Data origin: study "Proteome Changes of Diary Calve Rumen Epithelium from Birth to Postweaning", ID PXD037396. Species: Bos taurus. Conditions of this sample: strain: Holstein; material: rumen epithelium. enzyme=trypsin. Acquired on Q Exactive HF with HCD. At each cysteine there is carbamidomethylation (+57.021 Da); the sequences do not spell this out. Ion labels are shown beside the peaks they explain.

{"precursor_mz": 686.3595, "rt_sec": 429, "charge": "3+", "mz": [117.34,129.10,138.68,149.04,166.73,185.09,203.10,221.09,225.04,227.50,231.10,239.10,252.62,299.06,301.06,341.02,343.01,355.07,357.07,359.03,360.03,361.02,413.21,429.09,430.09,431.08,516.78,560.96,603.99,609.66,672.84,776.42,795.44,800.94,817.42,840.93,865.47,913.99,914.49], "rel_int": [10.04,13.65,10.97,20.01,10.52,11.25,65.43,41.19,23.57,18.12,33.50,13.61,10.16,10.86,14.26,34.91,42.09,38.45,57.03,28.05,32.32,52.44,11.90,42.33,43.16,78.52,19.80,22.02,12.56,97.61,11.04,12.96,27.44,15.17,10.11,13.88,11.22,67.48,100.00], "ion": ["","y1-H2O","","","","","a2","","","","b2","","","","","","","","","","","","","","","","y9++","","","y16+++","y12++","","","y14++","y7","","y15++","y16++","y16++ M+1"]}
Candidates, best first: {"TEPEKKPQSSKPSVVHEK and a sodium ion in place of a proton (+21.982 Da), position not fixed by the fragments": "tentative, 40%"}